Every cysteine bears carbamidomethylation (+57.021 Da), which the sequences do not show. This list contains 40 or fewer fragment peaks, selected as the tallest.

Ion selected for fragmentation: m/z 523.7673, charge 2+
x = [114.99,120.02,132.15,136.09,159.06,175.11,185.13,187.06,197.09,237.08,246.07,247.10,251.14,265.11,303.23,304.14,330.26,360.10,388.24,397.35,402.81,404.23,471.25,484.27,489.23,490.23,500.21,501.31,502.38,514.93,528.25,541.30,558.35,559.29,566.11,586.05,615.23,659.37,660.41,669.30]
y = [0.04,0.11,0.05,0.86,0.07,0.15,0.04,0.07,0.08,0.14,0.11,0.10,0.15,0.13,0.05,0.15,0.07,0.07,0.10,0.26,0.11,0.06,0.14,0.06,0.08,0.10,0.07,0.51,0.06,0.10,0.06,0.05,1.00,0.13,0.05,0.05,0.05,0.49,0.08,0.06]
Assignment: (pyro)-QLYTGPTQR - almost certain
Calculated monoisotopic mass: 1045.5193 Da | Intensity explained: 72% | Precursor neutral mass: 1045.520 Da
Fragment assignments: y5 558.35, Imm-Y 136.09, y4 501.31, y6 659.37, y4++ 251.14, y1 175.11, b4-H2O 471.25, y5 iso1 559.29, y7-H2O++ 402.81, prec-H2O++ 514.93, b3 388.24, b4 489.23, y6 iso1 660.41, a2 197.09, y6++ 330.26, b5-H2O 528.25, y3 404.23, y4 iso1 502.38, y4-NH3 484.27, y2 303.23, y5-NH3 541.30

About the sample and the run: The study's record names Rhizobium sp. Leaf68 and Sphingomonas sp. Leaf257. The protease here was trypsin. Spectra were recorded on Orbitrap Fusion using HCD fragmentation. MS2 resolution: low (0.5 m/z tolerance).